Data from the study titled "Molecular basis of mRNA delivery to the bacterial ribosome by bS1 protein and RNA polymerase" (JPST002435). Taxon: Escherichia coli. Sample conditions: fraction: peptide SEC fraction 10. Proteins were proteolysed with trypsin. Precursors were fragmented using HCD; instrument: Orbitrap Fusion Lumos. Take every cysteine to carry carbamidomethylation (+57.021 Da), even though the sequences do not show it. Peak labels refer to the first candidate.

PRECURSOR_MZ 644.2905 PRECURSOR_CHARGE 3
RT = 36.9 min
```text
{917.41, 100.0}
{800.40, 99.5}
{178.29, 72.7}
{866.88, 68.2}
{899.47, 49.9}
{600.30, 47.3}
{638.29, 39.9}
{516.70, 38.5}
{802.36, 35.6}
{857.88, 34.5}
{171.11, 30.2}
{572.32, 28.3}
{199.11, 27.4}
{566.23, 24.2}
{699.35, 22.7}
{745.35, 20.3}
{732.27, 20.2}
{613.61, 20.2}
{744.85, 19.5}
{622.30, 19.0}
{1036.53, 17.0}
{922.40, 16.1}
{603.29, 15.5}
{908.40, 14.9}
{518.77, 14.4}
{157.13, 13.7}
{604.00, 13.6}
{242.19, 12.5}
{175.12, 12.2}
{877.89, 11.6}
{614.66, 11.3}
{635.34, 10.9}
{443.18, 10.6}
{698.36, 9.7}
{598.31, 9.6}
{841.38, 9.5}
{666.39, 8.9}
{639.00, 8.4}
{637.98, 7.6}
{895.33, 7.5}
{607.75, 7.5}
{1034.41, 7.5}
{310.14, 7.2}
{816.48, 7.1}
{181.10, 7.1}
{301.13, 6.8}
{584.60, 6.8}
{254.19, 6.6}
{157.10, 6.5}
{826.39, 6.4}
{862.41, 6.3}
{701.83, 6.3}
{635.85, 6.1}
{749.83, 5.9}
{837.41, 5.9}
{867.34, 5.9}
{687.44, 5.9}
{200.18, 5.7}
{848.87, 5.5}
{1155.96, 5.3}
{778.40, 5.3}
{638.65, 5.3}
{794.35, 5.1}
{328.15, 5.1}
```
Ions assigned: 175.12 = y1, 598.31 = y5, 699.35 = y6, 800.40 = y7, 899.47 = y8, 1036.53 = y9, 518.77 = y9++, 600.30 = y10++, 744.85 = y13++, 802.36 = y14++, 866.88 = y15++, 917.41 = y16++, 199.11 = b2, 328.15 = b3, 443.18 = b4, 732.27 = b7, 895.33 = b8, 516.70 = b9++, 566.23 = b10++, 857.88 = y15-H2O++, 908.40 = y16-H2O++, 181.10 = b2-H2O, 310.14 = b3-H2O, 607.75 = b11-H2O++, 171.11 = a2, 867.34 = a8, 638.29 = precursor-H2O+++, 301.13 = YH internal, 745.35 = y13++ isotope
Call: PTEDSSDYHVTTSQHAR
Conf.: confident
Not ruled out: none in contention
Mods: none
Chemical formula: C79H119N25O32
Calculated monoisotopic mass: 1929.8453 Da
Intensity explained: 67%
Cleavages seen: 11 of 16
Species: Escherichia coli
Measured neutral mass: 1929.850 Da
Residues whose order the peaks leave open: S5-D7, S13-A16